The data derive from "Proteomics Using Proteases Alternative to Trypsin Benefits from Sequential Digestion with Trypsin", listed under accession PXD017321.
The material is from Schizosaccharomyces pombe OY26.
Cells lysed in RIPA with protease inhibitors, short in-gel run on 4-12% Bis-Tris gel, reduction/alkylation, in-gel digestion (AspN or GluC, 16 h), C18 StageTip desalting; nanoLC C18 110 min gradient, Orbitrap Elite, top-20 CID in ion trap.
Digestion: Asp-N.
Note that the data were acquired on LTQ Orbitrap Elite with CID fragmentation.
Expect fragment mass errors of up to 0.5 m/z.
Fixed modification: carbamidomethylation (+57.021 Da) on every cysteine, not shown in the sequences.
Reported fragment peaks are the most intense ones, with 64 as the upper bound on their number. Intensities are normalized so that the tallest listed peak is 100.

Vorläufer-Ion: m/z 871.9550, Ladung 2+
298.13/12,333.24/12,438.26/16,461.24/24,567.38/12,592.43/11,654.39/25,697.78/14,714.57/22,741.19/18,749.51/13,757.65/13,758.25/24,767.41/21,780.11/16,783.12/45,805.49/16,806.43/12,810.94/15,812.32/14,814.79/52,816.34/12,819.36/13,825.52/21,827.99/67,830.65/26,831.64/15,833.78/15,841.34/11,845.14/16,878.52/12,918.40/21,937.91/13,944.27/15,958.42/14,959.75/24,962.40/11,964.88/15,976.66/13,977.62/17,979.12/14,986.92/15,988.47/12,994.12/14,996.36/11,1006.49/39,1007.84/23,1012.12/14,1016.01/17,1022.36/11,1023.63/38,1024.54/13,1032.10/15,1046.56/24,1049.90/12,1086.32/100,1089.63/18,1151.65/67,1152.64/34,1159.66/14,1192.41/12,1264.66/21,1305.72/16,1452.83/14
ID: DLSYIKQQLSEFGKS - very strong
Modified residues: none
Precursor error: +3.9 ppm
Share of listed intensity explained: 36%
Bonds covered: 10 of 14
Source protein: NAD-dependent malic enzyme (mae2, P40375)
Position in protein: 132-146
Order not fixed by the main ion series: L2-S3, G13-S15
Matched peaks:
438.26  y4
567.38  y5
654.39  y6
767.41  y7
1023.63  y9
1151.65  y10
1264.66  y11
714.57  y12^2+
814.79  y14^2+
592.43  b5
976.66  b8
1089.63  b9
1305.72  b11
1452.83  b12
1006.49  y9-NH3
298.13  b3-H2O
461.24  b4-H2O
1159.66  b10-NH3
1024.54  y9 isotope
1152.64  y10 isotope